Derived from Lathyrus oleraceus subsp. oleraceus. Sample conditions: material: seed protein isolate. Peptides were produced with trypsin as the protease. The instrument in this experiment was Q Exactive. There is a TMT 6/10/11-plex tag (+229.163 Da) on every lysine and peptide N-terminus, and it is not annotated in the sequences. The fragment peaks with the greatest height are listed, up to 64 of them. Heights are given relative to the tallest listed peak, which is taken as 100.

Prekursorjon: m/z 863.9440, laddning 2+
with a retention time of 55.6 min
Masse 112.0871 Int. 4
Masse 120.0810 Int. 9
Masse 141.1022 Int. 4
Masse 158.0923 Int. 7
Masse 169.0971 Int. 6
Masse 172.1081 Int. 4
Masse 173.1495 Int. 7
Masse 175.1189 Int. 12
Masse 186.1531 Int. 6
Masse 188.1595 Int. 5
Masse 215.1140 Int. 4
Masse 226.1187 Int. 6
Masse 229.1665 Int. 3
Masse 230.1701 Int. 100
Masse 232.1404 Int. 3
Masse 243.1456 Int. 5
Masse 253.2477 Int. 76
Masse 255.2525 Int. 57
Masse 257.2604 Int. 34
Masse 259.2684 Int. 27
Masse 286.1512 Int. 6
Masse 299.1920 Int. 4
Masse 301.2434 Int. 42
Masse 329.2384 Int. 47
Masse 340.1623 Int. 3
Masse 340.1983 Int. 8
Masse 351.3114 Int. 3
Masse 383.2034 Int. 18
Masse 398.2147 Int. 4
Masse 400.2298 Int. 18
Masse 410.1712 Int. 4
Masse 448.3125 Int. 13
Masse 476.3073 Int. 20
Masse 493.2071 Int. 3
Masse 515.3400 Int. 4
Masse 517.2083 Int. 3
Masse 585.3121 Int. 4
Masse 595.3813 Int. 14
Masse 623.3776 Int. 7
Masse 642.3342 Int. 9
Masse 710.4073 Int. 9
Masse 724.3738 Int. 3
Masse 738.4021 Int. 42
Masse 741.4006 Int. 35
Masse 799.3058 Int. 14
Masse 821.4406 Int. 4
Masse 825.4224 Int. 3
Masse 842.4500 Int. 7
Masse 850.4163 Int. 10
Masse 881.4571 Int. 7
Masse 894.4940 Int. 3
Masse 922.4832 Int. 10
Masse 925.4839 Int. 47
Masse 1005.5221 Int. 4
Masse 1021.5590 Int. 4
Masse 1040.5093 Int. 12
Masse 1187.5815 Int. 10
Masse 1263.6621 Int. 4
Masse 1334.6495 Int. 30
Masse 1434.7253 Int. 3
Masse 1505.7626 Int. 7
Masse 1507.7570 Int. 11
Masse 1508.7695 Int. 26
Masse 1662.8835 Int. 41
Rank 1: VFFDM(+15.99)TVGGQPAGR
Match confidence: 0.99
Elemental formula: C74[13C]4H120N19[15N]O22S
Calculated monoisotopic mass: 1725.8711 Da
Precursor error: +1.3 ppm
Intensity explained: 59%
Backbone bonds with an ion: 11 of 13
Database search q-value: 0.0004
Protein match: Peptidyl-prolyl cis-trans isomerase (KIW84_074055, A0A9D4VQB0)
Location: 6-19
Fragment assignments: y1 at 175.1189, y2 at 232.1404, y4 at 400.2298, y6 at 585.3121, y7 at 642.3342, y8 at 741.4006, y9 at 842.4500, b1 at 329.2384, b2 at 476.3073, b3 at 623.3776, b4 at 738.4021, y1-NH3 at 158.0923, y2-NH3 at 215.1140, y3-NH3 at 286.1512, y4-NH3 at 383.2034, y8-NH3 at 724.3738, y9-NH3 at 825.4224, y10-CH4SO at 925.4839, y11-CH4SO at 1040.5093, y12-CH4SO at 1187.5815, y13-CH4SO at 1334.6495, b5-CH4SO at 821.4406, b6-CH4SO at 922.4832, b7-CH4SO at 1021.5590, b10-CH4SO at 1263.6621, a1 at 301.2434, a2 at 448.3125, a3 at 595.3813, a4 at 710.4073, int PAG at 226.1187, int GGQP at 340.1623, int FFD at 410.1712, imm R-NH3 at 112.0871, imm F at 120.0810, whole tag at 230.1701